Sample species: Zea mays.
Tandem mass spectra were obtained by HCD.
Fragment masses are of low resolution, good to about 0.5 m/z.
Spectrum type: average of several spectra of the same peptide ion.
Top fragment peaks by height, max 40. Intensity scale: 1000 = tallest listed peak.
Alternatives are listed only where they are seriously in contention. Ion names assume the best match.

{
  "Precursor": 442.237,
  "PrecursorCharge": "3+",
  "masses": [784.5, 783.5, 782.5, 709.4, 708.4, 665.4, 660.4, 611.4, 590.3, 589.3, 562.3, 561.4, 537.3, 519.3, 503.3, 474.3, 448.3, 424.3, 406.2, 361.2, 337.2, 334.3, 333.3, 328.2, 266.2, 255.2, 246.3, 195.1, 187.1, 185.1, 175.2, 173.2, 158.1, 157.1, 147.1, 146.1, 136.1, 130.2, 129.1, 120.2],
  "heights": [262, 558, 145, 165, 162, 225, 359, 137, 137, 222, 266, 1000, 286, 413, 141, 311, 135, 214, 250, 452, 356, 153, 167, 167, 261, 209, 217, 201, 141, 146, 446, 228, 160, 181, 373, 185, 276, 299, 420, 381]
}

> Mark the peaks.
y1 +R = 175.2; y3 +GE = 361.2; y4 +L = 474.3; y5 +S = 561.4; y6 +V = 660.4; b2 +AG = 129.1; b3 +H = 266.2; b4 +A = 337.2; b5 +S = 424.3; b6 +I = 537.3; b7 +Q = 665.4; b7^2 = 333.3; y1-H2O = 157.1; b5-H2O = 406.2; b6-H2O = 519.3; y5 iso1 = 562.3

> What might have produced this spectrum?
AGHASIQVSLGER, 99%

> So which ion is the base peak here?
m/z 561.4 is due to y5, that is, the last 5 residues (SLGER), charge 1+.